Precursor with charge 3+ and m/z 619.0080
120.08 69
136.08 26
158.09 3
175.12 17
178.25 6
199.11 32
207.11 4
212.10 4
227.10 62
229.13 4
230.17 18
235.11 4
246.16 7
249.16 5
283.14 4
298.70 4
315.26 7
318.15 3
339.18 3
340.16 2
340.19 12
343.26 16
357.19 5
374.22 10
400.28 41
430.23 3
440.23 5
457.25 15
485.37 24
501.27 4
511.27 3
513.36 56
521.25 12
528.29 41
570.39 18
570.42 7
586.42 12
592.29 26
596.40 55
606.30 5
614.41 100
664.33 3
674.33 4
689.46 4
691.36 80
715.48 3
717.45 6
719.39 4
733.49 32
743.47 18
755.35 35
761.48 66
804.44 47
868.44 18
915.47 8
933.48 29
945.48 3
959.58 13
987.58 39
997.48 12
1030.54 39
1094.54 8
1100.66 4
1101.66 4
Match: [+229.1629]-LGITFPEIYAM[+15.9949]QAR, 99%
Modifications: a TMT 6/10/11-plex tag on the N-terminus and oxidation on M11; Molecular formula: C82[13C]4H136N19[15N]O23S; Precursor error: +5.9 ppm; Explained intensity: 91%; Bond coverage: 13 of 13; Precursor neutral mass: 1854.002 Da
Fragment annotation: 175.12 is y1, 246.16 is y2, 374.22 is y3, 521.25 is y4, 592.29 is y5, 755.35 is y6, 868.44 is y7, 997.48 is y8, 1094.54 is y9, 343.26 is b1, 400.28 is b2, 513.36 is b3, 614.41 is b4, 761.48 is b5, 987.58 is b7, 1100.66 is b8, 158.09 is y1-NH3, 229.13 is y2-NH3, 357.19 is y3-NH3, 457.25 is y4-CH4SO, 528.29 is y5-CH4SO, 691.36 is y6-CH4SO, 804.44 is y7-CH4SO, 933.48 is y8-CH4SO, 1030.54 is y9-CH4SO, 596.40 is b4-H2O, 743.47 is b5-H2O, 315.26 is a1, 485.37 is a3, 586.42 is a4, 733.49 is a5, 959.58 is a7, 199.11 is internal PE-CO, 207.11 is internal YA-CO, 227.10 is internal PE, 235.11 is internal YA, 340.19 is internal PEI, 120.08 is imm F, 136.08 is imm Y, 230.17 is intact tag, 1101.66 is b8 M+1

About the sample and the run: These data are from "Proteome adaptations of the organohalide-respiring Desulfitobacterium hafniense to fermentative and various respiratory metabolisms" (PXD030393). Organism(s): Desulfitobacterium hafniense DCB-2. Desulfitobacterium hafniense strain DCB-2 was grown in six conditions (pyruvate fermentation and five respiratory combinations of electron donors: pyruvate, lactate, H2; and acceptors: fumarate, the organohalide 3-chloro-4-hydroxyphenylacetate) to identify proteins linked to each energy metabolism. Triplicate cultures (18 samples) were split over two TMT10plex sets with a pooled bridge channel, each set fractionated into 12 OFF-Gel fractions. Conditions of this sample: strain: DCB-2; material: cells; extract: OFF-Gel peptide fraction; fraction: 07. Proteins were subjected to digestion with trypsin. Setup: Orbitrap Fusion Lumos, HCD.